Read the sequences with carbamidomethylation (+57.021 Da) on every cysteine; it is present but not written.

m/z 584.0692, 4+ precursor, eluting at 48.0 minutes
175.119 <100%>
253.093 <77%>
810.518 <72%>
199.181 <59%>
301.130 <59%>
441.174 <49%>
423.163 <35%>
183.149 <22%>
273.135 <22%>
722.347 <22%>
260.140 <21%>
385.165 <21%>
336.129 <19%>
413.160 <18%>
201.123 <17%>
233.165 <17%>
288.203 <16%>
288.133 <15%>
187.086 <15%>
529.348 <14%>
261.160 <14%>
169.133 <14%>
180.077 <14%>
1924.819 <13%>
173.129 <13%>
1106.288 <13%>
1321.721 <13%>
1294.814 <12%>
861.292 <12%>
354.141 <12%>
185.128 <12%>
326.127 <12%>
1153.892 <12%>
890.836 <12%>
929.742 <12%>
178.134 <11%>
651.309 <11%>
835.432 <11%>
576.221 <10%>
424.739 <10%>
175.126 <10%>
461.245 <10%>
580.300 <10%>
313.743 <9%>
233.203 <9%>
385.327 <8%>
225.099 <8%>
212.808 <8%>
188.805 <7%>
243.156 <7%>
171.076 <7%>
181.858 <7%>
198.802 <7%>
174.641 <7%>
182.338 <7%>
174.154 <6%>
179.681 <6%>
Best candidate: DHTSPLALISGMHYPLAQLIR
How sure: 99%
Formula: C105H169N29O29S; Calculated mass: 2332.2362 Da; Precursor error: +4.9 ppm; Bonds covered: 10 of 20; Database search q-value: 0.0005
Annotated peaks: 173.129 is int. IS-CO; 175.119 is y1; 185.128 is int. LA; 201.123 is int. IS; 225.099 is a2; 253.093 is b2; 273.135 is int. HY-CO; 288.203 is y2; 301.130 is int. HY; 326.127 is int. GMH; 336.129 is b3-H2O; 354.141 is b3; 413.160 is int. SGMH; 423.163 is b4-H2O; 441.174 is b4; 529.348 is y4; 651.309 is b6; 722.347 is b7; 810.518 is y7; 835.432 is b8

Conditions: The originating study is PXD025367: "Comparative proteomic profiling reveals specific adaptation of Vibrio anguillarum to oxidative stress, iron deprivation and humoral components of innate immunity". Conditions of this sample: organism: Vibrio anguillarum. Proteins were subjected to digestion with trypsin. How were the spectra acquired? On Q Exactive, using HCD.